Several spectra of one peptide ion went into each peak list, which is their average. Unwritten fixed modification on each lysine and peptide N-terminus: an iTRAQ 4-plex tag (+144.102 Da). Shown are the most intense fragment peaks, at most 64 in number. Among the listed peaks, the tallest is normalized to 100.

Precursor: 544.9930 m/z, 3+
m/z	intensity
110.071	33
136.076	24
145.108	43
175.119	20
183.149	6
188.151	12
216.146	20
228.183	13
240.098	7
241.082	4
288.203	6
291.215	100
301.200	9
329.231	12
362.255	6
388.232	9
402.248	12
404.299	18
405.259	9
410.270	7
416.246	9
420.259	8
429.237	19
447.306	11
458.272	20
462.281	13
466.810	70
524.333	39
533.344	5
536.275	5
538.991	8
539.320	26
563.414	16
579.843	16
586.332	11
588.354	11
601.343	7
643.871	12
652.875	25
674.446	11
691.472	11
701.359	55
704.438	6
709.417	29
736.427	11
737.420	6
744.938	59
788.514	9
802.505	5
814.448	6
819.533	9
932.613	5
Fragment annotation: 291.215 = y1, 563.414 = y2, 691.472 = y3, 819.533 = y4, 410.270 = y4^2, 932.613 = y5, 466.810 = y5^2, 588.354 = y7^2, 652.875 = y8^2, 709.417 = y9^2, 216.146 = b1, 329.231 = b2, 458.272 = b3, 586.332 = b4, 701.359 = b5, 814.448 = b6, 674.446 = y3-17, 802.505 = y4-17, 579.843 = y7-17^2, 643.871 = y8-18^2, 188.151 = a1, 538.991 = parent-18^3, 539.320 = parent-17^3, 145.108 = tag ion
Proposed sequence: AIEQDLQQKK
Confidence in the match: confident
Lower-ranked matches: none close
Bonds covered: 9 of 9
Residues whose order the peaks leave open: none

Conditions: The analysed material came from Plasmodium falciparum. Fragmentation: HCD.